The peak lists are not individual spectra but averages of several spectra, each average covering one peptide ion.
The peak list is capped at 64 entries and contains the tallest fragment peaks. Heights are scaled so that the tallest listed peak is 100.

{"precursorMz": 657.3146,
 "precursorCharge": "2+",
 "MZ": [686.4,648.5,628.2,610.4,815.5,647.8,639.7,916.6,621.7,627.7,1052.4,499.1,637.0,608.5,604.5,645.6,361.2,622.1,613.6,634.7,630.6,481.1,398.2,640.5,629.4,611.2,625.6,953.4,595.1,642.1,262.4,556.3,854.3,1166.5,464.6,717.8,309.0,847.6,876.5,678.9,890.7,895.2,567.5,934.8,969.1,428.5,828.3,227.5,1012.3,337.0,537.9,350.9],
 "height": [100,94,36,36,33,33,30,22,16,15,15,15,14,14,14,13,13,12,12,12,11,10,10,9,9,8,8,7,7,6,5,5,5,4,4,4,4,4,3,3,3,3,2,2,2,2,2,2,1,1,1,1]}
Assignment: Q[Gln->pyro-Glu]TNATEPEVVDK 99%
PTMs: cyclisation to pyroglutamate on Q1; Formula: C55H88N14O23; Calculated monoisotopic mass: 1312.6147 Da; Intensity explained: 57%; Backbone bonds with an ion: 6 of 11; From protein: Eukaryotic translation initiation factor 4 gamma (tif471, Q10475); Location: 733-744; Protein's organism: Schizosaccharomyces pombe; Order not shown by the fragments: Q1-A4, P7-E8, D11-K12
Interpreted peaks: {"b3-H2O": 309.0, "y3": 361.2, "b4": 398.2, "b5-H2O": 481.1, "b5": 499.1, "b6-H2O": 610.4, "b6": 628.2, "parent-H2O^2": 648.5, "y6": 686.4, "y7": 815.5, "b8": 854.3, "y8": 916.6, "b9": 953.4, "b10": 1052.4}

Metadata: The biological source of the sample is Schizosaccharomyces pombe. Spectra were acquired by CID fragmentation. Fragments were measured at unit resolution, so match them within 0.5 m/z.